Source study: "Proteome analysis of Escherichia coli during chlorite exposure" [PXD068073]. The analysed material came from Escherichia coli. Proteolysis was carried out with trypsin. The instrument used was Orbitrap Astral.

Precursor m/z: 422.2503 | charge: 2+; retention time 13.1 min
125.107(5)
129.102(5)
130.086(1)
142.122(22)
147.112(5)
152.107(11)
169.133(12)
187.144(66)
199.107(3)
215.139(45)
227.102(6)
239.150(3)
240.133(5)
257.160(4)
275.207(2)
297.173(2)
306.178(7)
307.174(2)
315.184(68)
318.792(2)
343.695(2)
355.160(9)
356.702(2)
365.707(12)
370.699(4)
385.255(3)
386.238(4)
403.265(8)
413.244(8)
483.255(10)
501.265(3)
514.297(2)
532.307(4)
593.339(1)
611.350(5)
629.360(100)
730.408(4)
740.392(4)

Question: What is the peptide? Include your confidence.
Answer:
  LTPEQKK, probability 0.99

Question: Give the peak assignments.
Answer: 147.112 y1, 275.207 y2, 403.265 y3, 532.307 y4, 629.360 y5, 315.184 y5 2+, 730.408 y6, 365.707 y6 2+, 215.139 b2, 129.102 y1-H2O, 130.086 y1-NH3, 385.255 y3-H2O, 386.238 y3-NH3, 514.297 y4-H2O, 611.350 y5-H2O, 306.178 y5-H2O 2+, 356.702 y6-H2O 2+, 187.144 a2, 413.244 precursor-H2O 2+, 199.107 internal TP, 227.102 internal PE, 257.160 internal QK, 355.160 internal PEQ, 483.255 internal PEQK

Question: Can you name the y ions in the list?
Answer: y1, y2, y3, y4, y5 and y6.

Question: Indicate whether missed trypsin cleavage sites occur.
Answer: The enzyme failed to cut after K6, giving a count of 1.

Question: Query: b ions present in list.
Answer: b2.

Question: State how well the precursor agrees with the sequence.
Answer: Computed m/z 422.2504, giving -0.1 ppm error.